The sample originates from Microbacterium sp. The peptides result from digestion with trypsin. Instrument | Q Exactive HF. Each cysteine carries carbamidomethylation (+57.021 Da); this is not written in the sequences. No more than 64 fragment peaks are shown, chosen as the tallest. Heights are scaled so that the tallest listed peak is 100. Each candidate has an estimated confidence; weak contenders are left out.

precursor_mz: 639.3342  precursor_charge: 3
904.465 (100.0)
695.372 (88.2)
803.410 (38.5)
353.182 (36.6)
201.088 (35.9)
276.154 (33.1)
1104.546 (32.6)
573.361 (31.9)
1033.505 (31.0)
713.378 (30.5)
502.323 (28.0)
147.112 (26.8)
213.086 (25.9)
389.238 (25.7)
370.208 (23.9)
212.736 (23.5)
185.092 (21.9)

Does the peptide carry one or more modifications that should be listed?
No reportable modification.

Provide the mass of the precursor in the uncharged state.
1914.981 Da, the result of (m/z minus 1.00728) times 3.

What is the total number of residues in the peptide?
Its length is 17 residues.

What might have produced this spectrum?
QQLLETVAETDDALLEK - firm

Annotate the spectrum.
147.112 y1
201.088 int. AE
276.154 y2
353.182 b3-17
370.208 b3
389.238 y3
502.323 y4
573.361 y5
695.372 b6-18
713.378 b6
803.410 y7
904.465 y8
1033.505 y9
1104.546 y10

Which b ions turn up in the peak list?
b3 and b6.

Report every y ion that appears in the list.
y1, y2, y3, y4, y5, y7, y8, y9 and y10.

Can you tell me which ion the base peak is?
For m/z 904.465, the assignment is y8: the last 8 residues (TDDALLEK), charge 1+.

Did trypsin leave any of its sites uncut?
Count: 0.